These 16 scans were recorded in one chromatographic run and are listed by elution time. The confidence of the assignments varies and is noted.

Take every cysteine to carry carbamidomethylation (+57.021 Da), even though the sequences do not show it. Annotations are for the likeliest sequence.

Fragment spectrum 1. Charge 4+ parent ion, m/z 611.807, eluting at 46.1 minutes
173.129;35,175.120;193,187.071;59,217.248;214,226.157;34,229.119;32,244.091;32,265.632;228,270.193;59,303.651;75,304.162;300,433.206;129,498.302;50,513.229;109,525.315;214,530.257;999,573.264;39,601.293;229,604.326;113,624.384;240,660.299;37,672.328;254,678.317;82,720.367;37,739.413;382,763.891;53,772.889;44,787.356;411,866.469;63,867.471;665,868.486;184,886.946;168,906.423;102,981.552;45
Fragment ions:
175.120 y1
304.162 y2
433.206 y3
530.257 y4
265.632 y4^2+
601.293 y5
672.328 y6
787.356 y7
270.193 b2
525.315 b5
624.384 b6
739.413 b7
867.471 b8
604.326 b11^2+
772.889 b14^2+
886.946 b16^2+
513.229 y4-NH3
720.367 b13-H2O^2+
763.891 b14-H2O^2+
187.071 internal DA
226.157 internal PK
229.119 internal ID
244.091 internal N[Deamidated]Q
Sequences that fit: {"RLPSAVN[Deamidated]QPKDYSSIDAAPEER": "98%"}
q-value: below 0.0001; Protein's organism: Streptococcus mutans

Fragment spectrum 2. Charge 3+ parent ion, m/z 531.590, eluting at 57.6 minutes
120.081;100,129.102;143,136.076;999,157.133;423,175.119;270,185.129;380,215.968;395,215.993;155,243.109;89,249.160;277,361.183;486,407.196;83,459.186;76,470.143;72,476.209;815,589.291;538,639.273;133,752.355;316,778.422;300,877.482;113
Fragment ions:
175.119 y1
361.183 y3
476.209 y4
589.291 y5
752.355 y6
459.186 y4-NH3
639.273 b6-H2O
157.133 internal AI-CO
185.129 internal AI
243.109 internal QN
136.076 imm Y
Sequences that fit: {"EDLQNGAIYIN[Deamidated]GER": "90%"}
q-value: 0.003; Protein's organism: Streptococcus mutans

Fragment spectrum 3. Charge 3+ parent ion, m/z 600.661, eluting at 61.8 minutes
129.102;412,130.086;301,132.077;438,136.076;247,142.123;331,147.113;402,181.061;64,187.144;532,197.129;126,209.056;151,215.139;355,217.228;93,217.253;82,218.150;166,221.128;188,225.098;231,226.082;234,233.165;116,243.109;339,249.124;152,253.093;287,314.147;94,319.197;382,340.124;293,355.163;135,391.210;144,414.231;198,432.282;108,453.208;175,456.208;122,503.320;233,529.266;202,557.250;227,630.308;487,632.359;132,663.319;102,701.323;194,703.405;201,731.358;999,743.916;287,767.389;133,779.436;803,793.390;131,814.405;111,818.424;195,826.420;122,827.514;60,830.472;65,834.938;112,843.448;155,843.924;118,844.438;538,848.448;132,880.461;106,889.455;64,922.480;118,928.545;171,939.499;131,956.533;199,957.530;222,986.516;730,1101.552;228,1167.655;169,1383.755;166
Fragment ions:
147.113 y1
414.231 y4
529.266 y5
630.308 y6
731.358 y7
844.438 y8
957.530 y9
1167.655 y11
743.916 y13^2+
779.436 y14^2+
243.109 b2
314.147 b3
843.448 b7
956.533 b8
129.102 y1-H2O
130.086 y1-NH3
225.098 b2-H2O
226.082 b2-NH3
826.420 b7-NH3
939.499 b8-NH3
818.424 b15-H2O^2+
187.144 internal LT-CO
197.129 internal LT-H2O
215.139 internal LT
391.210 internal AYR
136.076 imm Y
Sequences that fit: {"NQAYRPLLLTTDN[Ammonia-loss]GIK": "70%", "something unlisted": "30%"}

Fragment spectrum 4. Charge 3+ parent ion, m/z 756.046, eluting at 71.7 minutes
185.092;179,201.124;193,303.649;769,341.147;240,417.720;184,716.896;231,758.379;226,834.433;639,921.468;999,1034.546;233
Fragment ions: -
Sequences that fit: unknown

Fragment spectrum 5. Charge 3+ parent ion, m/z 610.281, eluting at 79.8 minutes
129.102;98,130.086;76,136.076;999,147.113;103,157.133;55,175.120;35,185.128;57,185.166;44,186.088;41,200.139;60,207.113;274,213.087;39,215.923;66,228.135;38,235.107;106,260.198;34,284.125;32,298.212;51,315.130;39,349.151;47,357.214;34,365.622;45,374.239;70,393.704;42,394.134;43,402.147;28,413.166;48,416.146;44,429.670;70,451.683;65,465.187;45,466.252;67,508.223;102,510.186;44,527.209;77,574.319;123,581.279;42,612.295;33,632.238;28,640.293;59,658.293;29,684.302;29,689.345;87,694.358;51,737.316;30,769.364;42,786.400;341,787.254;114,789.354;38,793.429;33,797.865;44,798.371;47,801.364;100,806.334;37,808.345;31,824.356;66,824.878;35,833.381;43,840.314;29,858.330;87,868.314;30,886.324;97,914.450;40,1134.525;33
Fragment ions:
147.113 y1
260.198 y2
374.239 y3
574.319 y5
689.345 y6
786.400 y7
393.704 y7^2+
684.302 y12^2+
797.865 y14^2+
833.381 y15^2+
235.107 b2
349.151 b3
129.102 y1-H2O
130.086 y1-NH3
357.214 y3-NH3
769.364 y7-NH3
789.354 y14-NH3^2+
824.878 y15-NH3^2+
207.113 a2
186.088 internal AN
200.139 internal NL-CO
213.087 internal PD
228.135 internal NL
284.125 internal PDA
315.130 internal AEN
413.166 internal PDAE
527.209 internal PDAEN
640.293 internal PDAENL
136.076 imm Y
798.371 y14^2+ isotope
Sequences that fit: {"YANLDDTVIPDAENLK, carrying a calcium ion in place of two protons (+37.947 Da) at an undetermined site": "90%"}
Protein's organism: Streptococcus mutans

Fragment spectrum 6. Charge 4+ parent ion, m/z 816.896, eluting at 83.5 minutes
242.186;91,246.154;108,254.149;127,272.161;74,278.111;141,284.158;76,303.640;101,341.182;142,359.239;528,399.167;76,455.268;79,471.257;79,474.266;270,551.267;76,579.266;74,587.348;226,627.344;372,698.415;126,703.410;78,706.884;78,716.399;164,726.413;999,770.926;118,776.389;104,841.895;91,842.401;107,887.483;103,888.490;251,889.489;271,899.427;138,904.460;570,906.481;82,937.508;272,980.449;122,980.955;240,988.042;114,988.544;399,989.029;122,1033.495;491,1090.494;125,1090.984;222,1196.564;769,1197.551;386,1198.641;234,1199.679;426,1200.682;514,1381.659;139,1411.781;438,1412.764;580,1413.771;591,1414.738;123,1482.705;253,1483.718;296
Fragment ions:
246.154 y2
359.239 y3
474.266 y4
587.348 y5
716.399 y6
904.460 y8
1033.495 y9
1196.564 y10
1381.659 y12
1482.705 y13
841.895 y15^2+
899.427 y16^2+
980.955 y17^2+
1090.984 y19^2+
627.344 b6
726.413 b7
937.508 b9
698.415 a7
471.257 internal VKQD
842.401 y15^2+ isotope
1483.718 y13 isotope
Sequences that fit: {"VGVKQDVPNFGYYN[Deamidated]AETGKYEGMEIDIAR": "45%", "VGVKQDVPNFGYYNAETGKYEGMEIDIAR via the M+1 peak": "45%"}
Protein's organism: Streptococcus mutans

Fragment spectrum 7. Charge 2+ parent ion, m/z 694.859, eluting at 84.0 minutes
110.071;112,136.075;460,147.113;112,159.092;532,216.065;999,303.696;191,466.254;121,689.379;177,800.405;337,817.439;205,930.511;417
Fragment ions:
147.113 y1
689.379 y6
817.439 y7
930.511 y8
800.405 y7-NH3
159.092 imm W
Sequences that fit: {"ASGGWLQNLN[Deamidated]SLK": "45%", "ASGGWLQN[Deamidated]LNSLK": "40%", "something unlisted": "15%"}
Protein's organism: Streptococcus mutans

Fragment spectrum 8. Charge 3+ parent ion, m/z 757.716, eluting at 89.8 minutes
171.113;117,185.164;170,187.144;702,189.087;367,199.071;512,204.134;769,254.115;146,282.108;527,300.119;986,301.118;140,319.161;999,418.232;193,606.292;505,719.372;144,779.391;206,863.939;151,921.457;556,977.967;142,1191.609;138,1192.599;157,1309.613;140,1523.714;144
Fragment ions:
204.134 y2
319.161 y3
418.232 y4
606.292 y6
719.372 y7
199.071 b2-H2O
300.119 b3-H2O
1191.609 b11-H2O
189.087 a2
171.113 internal GL
Sequences that fit: {"DTTIDGLDIHKDDILGMVN[Deamidated]GK": "90%"}
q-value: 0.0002; Protein's organism: Streptococcus mutans

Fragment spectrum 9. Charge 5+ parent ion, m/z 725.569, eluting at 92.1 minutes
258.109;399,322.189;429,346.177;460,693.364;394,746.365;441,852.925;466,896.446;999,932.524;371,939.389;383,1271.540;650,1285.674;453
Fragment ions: -
Sequences that fit: no peptide assigned

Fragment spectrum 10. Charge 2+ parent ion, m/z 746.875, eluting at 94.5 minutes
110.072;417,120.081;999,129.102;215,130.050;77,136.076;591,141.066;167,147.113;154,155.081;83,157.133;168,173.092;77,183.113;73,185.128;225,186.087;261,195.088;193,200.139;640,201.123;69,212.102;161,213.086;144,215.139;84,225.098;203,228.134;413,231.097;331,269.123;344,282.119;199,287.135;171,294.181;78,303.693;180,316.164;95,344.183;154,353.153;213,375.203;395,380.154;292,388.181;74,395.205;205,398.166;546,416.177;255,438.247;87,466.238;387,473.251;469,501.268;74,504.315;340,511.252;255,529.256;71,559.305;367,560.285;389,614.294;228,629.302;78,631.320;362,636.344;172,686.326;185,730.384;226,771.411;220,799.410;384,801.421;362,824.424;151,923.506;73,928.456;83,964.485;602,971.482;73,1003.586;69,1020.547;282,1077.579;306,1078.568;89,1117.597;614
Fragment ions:
473.251 y4
560.285 y5
631.320 y6
730.384 y7
801.421 y8
964.485 y9
1077.579 y10
186.087 b3
287.135 b4
416.177 b5
529.256 b6
269.123 b4-H2O
398.166 b5-H2O
511.252 b6-H2O
388.181 a5
501.268 a6
155.081 internal AT-H2O
173.092 internal AT
195.088 internal HG
213.086 internal TE-H2O
225.098 internal SH
231.097 internal TE
282.119 internal SHG
344.183 internal TEI
395.205 internal VASH
110.072 imm H
120.081 imm F
136.076 imm Y
Sequences that fit: {"GGATEIYAVASHGLF": "99%"}
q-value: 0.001; Protein's organism: Streptococcus mutans; Peptide ends: one end was not made by the enzyme

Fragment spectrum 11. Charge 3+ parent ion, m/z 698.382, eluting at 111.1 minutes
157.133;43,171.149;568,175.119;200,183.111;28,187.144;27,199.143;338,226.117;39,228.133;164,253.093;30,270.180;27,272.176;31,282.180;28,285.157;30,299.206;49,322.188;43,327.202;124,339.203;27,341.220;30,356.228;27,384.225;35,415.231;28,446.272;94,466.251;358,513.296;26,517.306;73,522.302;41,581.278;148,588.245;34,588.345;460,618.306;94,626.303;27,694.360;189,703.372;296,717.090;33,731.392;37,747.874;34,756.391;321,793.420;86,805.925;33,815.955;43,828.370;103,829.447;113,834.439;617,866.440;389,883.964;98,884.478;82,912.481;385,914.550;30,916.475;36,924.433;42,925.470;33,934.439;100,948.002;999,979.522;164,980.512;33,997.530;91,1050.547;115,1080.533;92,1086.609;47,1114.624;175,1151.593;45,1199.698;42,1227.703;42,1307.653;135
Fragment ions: -
Sequences that fit: no confident match

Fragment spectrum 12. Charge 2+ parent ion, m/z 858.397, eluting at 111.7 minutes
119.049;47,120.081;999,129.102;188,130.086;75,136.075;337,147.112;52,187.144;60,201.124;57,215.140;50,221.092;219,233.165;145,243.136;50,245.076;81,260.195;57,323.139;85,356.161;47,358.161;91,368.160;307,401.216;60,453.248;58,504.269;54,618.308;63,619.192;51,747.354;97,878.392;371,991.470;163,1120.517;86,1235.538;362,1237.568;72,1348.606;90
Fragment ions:
147.112 y1
260.195 y2
504.269 y4
618.308 y5
747.354 y6
878.392 y7
991.470 y8
1120.517 y9
1235.538 y10
1348.606 y11
221.092 b2
368.160 b3
129.102 y1-H2O
130.086 y1-NH3
215.140 internal EI-CO
243.136 internal EI
245.076 internal DE
358.161 internal IDE
120.081 imm F
136.075 imm Y
Sequences that fit: {"YGFIDEIMENN[Deamidated]ELK": "80%", "YGFIDEIMEN[Deamidated]NELK": "15%"}
Protein's organism: Streptococcus mutans

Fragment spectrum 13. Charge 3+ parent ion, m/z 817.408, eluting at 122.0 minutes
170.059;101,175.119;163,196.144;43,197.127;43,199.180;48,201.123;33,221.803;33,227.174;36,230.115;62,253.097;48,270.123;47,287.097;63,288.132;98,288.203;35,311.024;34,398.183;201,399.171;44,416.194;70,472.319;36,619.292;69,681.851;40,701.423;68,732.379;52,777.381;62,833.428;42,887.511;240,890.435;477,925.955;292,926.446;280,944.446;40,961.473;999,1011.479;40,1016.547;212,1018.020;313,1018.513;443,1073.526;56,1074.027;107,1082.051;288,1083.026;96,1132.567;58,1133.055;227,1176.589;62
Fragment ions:
175.119 y1
619.292 y5
732.379 y6
833.428 y7
961.473 y8
777.381 y14^2+
890.435 y16^2+
925.955 y17^2+
1018.020 y19^2+
1082.051 y20^2+
1132.567 y21^2+
288.132 b2
416.194 b3
944.446 y8-NH3
1073.526 y20-NH3^2+
270.123 b2-H2O
398.183 b3-H2O
399.171 b3-NH3
201.123 internal LS
230.115 internal TQ
1018.513 y19^2+ isotope
1074.027 y20-NH3^2+ isotope
Sequences that fit: {"WTQIAAPELSAALDQTIGNSWR + a sodium ion in place of a proton (+21.982 Da) (site open)": "90%"}
Protein's organism: Streptococcus mutans

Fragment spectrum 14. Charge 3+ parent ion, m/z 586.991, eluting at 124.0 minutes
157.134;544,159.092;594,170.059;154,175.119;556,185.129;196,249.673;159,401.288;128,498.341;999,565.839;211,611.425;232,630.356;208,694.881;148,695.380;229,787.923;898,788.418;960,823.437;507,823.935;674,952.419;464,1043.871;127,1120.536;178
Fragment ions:
175.119 y1
401.288 y3
498.341 y4
249.673 y4^2+
611.425 y5
630.356 y11^2+
694.881 y12^2+
787.923 y13^2+
823.437 y14^2+
185.129 b2
952.419 b8
157.134 a2
159.092 imm W
695.380 y12^2+ isotope
788.418 y13^2+ isotope
823.935 y14^2+ isotope
Sequences that fit: {"LAWEEPFGPVLPIIR plus a sodium ion in place of a proton (+21.982 Da), site not determined": "90%"}
Protein's organism: Streptococcus mutans

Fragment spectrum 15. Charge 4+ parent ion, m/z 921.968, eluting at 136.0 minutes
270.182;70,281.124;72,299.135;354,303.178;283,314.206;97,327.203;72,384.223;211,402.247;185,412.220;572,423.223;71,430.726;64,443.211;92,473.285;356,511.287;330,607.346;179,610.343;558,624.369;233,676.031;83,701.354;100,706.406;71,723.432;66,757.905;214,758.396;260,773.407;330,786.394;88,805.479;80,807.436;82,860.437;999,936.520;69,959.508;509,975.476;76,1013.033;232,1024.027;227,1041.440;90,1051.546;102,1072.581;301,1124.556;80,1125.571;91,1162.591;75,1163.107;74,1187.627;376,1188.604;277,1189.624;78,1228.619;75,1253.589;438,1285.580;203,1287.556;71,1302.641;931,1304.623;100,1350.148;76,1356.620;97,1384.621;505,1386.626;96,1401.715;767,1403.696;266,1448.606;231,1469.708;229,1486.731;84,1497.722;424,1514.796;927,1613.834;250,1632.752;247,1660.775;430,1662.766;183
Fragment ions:
303.178 y3
402.247 y4
473.285 y5
610.343 y6
773.407 y7
860.437 y8
430.726 y8^2+
959.508 y9
1072.581 y10
1187.627 y11
1302.641 y12
1401.715 y13
701.354 y13^2+
1514.796 y14
757.905 y14^2+
807.436 y15^2+
1013.033 y19^2+
314.206 b3
1124.556 b11
1253.589 b12
1384.621 b13
1497.722 b14
1660.775 b15
281.124 internal PSN-H2O
299.135 internal PSN
327.203 internal NLV
412.220 internal PSNL
443.211 internal LVDD
511.287 internal PSNLV
624.369 internal PSNLVL
Sequences that fit: {"VITETGLTTADEMLYPSNLVLVDDLVSYHAVGAR with a sodium ion in place of a proton (+21.982 Da) (unlocalised)": "90%"}
Protein's organism: Streptococcus mutans

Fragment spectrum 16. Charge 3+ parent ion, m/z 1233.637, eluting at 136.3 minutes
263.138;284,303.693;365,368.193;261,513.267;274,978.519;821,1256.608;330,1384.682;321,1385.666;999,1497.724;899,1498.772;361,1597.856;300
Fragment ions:
978.519 y9
1256.608 y11
1385.666 y12
263.138 b2
368.193 internal PAAQ
Sequences that fit: {"YVGLDGAVIGIDKFGASAPAAQVIEN[Deamidated]YGFTVDNVVK": "40%", "YVGLDGAVIGIDKFGASAPAAQVIENYGFTVDNVVK via the M+1 peak": "5%", "something unlisted": "55%"}

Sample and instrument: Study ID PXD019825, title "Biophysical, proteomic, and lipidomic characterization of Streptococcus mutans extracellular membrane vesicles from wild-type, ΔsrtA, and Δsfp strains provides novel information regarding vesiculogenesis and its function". The biological material was derived from Streptococcus mutans serotype C. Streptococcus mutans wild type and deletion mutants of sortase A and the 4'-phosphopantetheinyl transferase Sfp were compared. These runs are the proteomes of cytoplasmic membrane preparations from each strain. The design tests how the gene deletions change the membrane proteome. The sample: material: cytoplasmic membrane; medium: Terleckyj defined medium; genotype: sfp deletion. The protease used was trypsin. What were the spectra measured on? Q Exactive HF.